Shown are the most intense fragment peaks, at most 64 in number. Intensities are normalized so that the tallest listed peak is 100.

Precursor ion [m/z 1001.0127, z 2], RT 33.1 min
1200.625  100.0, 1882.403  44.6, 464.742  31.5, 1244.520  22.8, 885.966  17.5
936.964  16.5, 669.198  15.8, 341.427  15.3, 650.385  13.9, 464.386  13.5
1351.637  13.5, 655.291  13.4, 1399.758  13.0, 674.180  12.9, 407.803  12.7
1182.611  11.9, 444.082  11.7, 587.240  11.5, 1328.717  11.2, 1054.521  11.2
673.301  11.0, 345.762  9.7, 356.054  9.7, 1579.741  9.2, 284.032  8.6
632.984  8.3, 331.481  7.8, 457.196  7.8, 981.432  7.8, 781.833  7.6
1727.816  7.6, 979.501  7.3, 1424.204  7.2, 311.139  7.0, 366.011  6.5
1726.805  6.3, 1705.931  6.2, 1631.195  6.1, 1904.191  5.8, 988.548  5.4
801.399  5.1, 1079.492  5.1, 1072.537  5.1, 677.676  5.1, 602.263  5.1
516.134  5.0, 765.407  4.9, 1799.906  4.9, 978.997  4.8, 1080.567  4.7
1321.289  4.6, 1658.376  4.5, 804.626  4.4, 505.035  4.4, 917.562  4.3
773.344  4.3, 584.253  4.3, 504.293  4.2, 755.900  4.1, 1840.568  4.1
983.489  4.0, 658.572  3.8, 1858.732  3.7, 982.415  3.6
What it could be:
  TEIEEAKPN[-17.0265]GALDEVFKK - 0.35
Measured neutral mass: 2000.011 Da
Explained peaks: 1200.625 [y11], 885.966 [y16++], 650.385 [y5], 1351.637 [b13], 655.291 [b6-H2O], 1399.758 [y13], 1182.611 [y11-H2O], 1328.717 [y12], 673.301 [b6], 1579.741 [b15], 1727.816 [b16 M+1], 1726.805 [b16], 988.548 [y9-H2O], 801.399 [b7], 602.263 [b5], 765.407 [y6], 584.253 [b5-H2O], 755.900 [y14-H2O++]

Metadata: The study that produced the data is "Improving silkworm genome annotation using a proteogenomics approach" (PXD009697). Sample source (organism): Bombyx mori. Protein digestion was performed with trypsin. Spectra from LTQ Orbitrap.